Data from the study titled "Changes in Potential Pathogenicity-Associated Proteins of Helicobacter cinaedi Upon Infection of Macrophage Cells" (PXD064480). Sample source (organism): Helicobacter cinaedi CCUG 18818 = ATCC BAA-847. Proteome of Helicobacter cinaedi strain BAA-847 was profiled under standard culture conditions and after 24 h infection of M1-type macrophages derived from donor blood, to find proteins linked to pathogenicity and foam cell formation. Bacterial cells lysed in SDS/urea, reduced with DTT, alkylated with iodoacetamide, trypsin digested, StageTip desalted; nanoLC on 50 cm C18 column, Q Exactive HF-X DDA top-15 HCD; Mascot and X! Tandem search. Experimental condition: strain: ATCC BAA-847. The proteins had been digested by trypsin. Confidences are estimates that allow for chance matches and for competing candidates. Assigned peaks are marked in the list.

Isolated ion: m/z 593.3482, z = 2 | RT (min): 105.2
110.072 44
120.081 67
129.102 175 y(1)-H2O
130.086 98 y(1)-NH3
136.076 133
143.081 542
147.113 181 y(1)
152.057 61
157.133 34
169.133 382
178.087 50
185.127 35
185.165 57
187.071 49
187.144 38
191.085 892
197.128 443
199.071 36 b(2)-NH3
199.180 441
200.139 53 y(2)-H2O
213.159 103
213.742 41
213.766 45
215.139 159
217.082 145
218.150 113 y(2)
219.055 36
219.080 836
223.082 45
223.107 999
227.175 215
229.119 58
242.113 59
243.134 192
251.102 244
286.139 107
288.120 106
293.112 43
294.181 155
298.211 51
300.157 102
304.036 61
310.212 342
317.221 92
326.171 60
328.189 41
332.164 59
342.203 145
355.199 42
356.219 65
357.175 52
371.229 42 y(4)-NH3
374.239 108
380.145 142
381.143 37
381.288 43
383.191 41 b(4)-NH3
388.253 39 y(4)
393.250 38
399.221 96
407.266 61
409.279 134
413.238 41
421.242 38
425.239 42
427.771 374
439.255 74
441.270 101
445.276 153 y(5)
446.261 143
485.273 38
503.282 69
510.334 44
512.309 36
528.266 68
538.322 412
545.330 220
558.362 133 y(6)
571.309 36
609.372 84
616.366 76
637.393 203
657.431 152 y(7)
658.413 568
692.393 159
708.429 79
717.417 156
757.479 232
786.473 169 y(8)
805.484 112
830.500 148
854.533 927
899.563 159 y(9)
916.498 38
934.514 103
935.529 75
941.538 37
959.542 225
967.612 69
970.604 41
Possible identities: {"TNALEVIGGIAK": "fairly high, 90%"}
Modifications: none
Monoisotopic mass: 1184.6765 Da
Matched intensity: 10%
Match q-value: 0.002
From protein: Phosphoribosylformylglycinamidine cyclo-ligase (purM, A0AAI8QI41)
Position in protein: 112-123
Protein's organism: Helicobacter cinaedi
Order taken from the database: T1-A3, G9-I10